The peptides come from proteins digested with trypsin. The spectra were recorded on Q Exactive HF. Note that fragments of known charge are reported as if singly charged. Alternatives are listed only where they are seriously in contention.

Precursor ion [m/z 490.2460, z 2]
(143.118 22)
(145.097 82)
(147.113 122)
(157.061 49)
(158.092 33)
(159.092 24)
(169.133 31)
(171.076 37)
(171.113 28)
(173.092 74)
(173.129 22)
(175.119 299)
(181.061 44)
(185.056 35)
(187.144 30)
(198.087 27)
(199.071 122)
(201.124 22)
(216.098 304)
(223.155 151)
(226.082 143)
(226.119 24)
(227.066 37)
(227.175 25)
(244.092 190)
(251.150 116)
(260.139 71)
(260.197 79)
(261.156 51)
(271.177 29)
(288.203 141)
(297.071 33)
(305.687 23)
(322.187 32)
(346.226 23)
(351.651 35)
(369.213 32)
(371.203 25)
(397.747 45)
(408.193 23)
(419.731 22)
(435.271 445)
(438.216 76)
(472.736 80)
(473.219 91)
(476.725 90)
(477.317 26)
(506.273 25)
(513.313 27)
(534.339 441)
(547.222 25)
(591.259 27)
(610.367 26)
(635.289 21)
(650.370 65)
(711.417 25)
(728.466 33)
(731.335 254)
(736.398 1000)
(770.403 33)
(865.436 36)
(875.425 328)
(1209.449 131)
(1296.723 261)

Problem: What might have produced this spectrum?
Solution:
1) NESDVFLR (99%)

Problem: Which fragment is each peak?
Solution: 158.092 (y1-NH3) | 175.119 (y1) | 216.098 (a2) | 226.082 (b2-H2O) | 227.066 (b2-NH3) | 244.092 (b2) | 271.177 (y2-NH3) | 288.203 (y2) | 435.271 (y3) | 534.339 (y4) | 736.398 (y6) | 865.436 (y7)

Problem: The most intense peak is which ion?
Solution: m/z 736.398 is due to y6, that is, the last 6 residues (SDVFLR), charge 1+.

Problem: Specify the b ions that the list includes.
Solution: b2.